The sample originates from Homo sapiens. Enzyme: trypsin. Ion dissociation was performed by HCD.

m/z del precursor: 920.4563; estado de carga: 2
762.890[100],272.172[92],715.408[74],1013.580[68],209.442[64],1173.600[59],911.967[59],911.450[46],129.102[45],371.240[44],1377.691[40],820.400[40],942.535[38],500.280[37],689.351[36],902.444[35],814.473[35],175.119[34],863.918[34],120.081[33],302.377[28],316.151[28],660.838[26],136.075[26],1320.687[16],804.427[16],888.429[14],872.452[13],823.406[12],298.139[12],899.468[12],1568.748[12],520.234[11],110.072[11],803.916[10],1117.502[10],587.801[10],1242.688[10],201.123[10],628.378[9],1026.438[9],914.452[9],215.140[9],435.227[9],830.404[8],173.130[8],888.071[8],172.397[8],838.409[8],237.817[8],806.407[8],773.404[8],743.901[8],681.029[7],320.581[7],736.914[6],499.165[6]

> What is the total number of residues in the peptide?
16 amino acid residues.

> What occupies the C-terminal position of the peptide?
Arginine, R.

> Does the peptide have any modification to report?
Yes (carbamidomethylation on C7).

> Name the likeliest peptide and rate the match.
LSDFGFC[Carbamidomethyl]AQVSKEVPR (high, 99%)

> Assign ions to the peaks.
120.08 imm F, 173.13 a2, 175.12 y1, 201.12 b2, 272.17 y2, 298.14 b3-H2O, 316.15 b3, 371.24 y3, 500.28 y4, 520.23 b5, 628.38 y5, 660.84 y11++, 689.35 y12++, 715.41 y6, 762.89 y13++, 814.47 y7, 820.40 y14++, 863.92 y15++, 911.45 prec-H2O++, 942.54 y8, 1013.58 y9, 1026.44 b9, 1173.60 y10, 1320.69 y11, 1377.69 y12, 1568.75 b14

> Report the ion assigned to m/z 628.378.
That's y5 at m/z 628.378, in other words the last 5 residues (KEVPR), charge 1+.

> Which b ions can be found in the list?
b2, b3, b5, b9 and b14.

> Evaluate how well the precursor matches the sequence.
Taking 920.4565 as the calculated m/z, the error equals -0.3 ppm.